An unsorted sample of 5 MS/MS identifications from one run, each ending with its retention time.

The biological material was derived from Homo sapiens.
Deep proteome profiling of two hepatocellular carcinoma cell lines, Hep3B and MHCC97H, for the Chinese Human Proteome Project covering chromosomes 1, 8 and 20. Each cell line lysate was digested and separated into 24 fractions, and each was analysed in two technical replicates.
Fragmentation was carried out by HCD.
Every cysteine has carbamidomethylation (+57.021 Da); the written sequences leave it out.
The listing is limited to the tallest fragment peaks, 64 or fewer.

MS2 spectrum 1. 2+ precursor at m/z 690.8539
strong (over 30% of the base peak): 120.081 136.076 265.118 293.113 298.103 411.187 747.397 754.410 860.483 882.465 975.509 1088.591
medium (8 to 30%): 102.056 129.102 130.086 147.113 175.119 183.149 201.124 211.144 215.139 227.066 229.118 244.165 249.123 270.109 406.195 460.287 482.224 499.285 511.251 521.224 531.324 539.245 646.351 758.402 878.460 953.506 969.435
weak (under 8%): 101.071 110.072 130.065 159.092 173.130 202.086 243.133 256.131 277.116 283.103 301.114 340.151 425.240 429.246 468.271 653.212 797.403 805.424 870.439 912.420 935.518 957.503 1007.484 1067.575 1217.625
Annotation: 175.119 is y1, 460.287 is y4, 531.324 is y5, 646.351 is y6, 747.397 is y7, 860.483 is y8, 975.509 is y9, 1088.591 is y10, 1217.625 is y11, 293.113 is b2, 406.195 is b3, 521.224 is b4, 957.503 is y9-H2O, 265.118 is a2, 201.124 is int(ID-CO), 215.139 is int(IT), 229.118 is int(ID), 243.133 is int(EI), 102.056 is imm(E), 136.076 is imm(Y)
ID: YEIDITDASVVR - 0.99
Retention time: 25.4 min

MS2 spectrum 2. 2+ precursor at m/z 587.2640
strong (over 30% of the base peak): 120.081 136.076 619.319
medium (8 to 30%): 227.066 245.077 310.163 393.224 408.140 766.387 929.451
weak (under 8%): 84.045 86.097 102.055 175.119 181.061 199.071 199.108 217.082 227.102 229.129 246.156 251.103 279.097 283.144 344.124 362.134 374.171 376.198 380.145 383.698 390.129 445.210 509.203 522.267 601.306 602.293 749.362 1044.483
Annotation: 175.119 is y1, 246.156 is y2, 393.224 is y3, 522.267 is y4, 619.319 is y5, 310.163 is y5^2, 766.387 is y6, 383.698 is y6^2, 929.451 is y7, 1044.483 is y8, 245.077 is b2, 408.140 is b3, 229.129 is y2-NH3, 376.198 is y3-NH3, 601.306 is y5-H2O, 602.293 is y5-NH3, 749.362 is y6-NH3, 227.066 is b2-H2O, 390.129 is b3-H2O, 102.055 is a1, 217.082 is a2, 380.145 is a3, 199.108 is int(PE-CO), 227.102 is int(PE), 251.103 is int(DY-CO), 279.097 is int(DY), 374.171 is int(FPE), 445.210 is int(PEFA), 84.045 is imm(E-H2O), 120.081 is imm(F), 136.076 is imm(Y)
ID: EDYFPEFAR - 0.99
Retention time: 26.8 min

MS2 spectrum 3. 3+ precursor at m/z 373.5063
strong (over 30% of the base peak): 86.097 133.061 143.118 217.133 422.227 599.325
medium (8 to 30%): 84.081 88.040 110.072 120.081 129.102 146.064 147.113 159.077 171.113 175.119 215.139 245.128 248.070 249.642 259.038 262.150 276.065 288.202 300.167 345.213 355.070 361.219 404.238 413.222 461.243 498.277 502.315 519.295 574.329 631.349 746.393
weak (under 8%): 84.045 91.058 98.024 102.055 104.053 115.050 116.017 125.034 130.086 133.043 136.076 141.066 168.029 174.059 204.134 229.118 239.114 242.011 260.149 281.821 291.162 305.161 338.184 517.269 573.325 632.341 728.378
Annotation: 175.119 is y1, 262.150 is y2, 361.219 is y3, 498.277 is y4, 249.642 is y4^2, 599.325 is y5, 300.167 is y5^2, 746.393 is y6, 422.227 is y7^2, 281.821 is y7^3, 276.065 is b2, 291.162 is y5-H2O^2, 728.378 is y6-H2O, 413.222 is y7-H2O^2, 88.040 is a1, 248.070 is a2, 338.184 is int(THV), 110.072 is imm(H), 120.081 is imm(F), 133.043 is imm(C(cam))
ID: DCPFTHVSR - 0.99
Retention time: 14.7 min

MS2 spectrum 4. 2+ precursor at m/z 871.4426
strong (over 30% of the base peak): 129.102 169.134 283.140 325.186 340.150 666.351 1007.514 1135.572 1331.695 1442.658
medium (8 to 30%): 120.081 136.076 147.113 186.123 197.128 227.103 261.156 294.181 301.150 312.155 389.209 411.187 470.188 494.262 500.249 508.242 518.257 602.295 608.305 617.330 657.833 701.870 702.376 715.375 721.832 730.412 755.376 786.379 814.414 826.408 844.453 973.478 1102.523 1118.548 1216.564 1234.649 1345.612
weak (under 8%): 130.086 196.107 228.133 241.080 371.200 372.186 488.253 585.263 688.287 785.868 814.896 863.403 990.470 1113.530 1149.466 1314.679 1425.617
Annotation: 147.113 is y1, 261.156 is y2, 518.257 is y4, 617.330 is y5, 730.412 is y6, 844.453 is y7, 1007.514 is y8, 1135.572 is y9, 1234.649 is y10, 1331.695 is y11, 666.351 is y11^2, 701.870 is y12^2, 241.080 is b2, 340.150 is b3, 411.187 is b4, 508.242 is b5, 129.102 is y1-H2O, 130.086 is y1-NH3, 372.186 is y3-NH3, 500.249 is y4-H2O, 1118.548 is y9-NH3, 1314.679 is y11-NH3, 657.833 is y11-NH3^2, 312.155 is a3, 169.134 is int(PV-CO), 197.128 is int(PV), 228.133 is int(VQ), 325.186 is int(PVQ), 488.253 is int(PVQY), 602.295 is int(PVQYN), 715.375 is int(PVQYNI), 136.076 is imm(Y), 702.376 is y12^2 iso1
ID: [Gln->pyro-Glu]-QEVAPVQYNIVEQNK - 0.99
Likely also present: DGKPENEFAFNAEFK (2+, m/z 871.90): 294.181 is y2, 301.150 is b3, 494.262 is y4, 608.305 is y5, 755.376 is y6, 826.408 is y7, 973.478 is y8, 1102.523 is y9, 1216.564 is y10, 1345.612 is y11, 1442.658 is y12
Retention time: 24.9 min

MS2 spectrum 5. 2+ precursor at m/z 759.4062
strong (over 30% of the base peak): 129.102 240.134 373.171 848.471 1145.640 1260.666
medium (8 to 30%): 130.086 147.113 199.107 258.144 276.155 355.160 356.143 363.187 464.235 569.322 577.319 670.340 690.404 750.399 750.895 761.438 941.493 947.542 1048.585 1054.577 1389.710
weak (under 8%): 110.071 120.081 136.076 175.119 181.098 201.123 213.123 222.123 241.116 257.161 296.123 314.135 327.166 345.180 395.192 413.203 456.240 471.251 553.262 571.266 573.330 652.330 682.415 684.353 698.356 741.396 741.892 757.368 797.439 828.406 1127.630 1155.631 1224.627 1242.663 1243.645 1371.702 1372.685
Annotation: 147.113 is y1, 276.155 is y2, 363.187 is y3, 464.235 is y4, 577.319 is y5, 690.404 is y6, 761.438 is y7, 848.471 is y8, 947.542 is y9, 1048.585 is y10, 1145.640 is y11, 573.330 is y11^2, 1260.666 is y12, 1389.710 is y13, 258.144 is b2, 373.171 is b3, 571.266 is b5, 670.340 is b6, 757.368 is b7, 828.406 is b8, 941.493 is b9, 471.251 is b9^2, 1054.577 is b10, 1155.631 is b11, 1242.663 is b12, 1371.702 is b13, 129.102 is y1-H2O, 130.086 is y1-NH3, 1127.630 is y11-H2O, 1243.645 is y12-NH3, 1372.685 is y13-NH3, 240.134 is b2-H2O, 241.116 is b2-NH3, 355.160 is b3-H2O, 356.143 is b3-NH3, 553.262 is b5-H2O, 652.330 is b6-H2O, 345.180 is a3, 750.399 is precursor-H2O^2, 750.895 is precursor-NH3^2, 181.098 is int(PT-H2O), 199.107 is int(PT), 201.123 is int(TV), 296.123 is int(DPT-H2O), 314.135 is int(DPT), 413.203 is int(DPTV)
ID: KEDPTVSALLTSEK - 0.99
Retention time: 21.0 min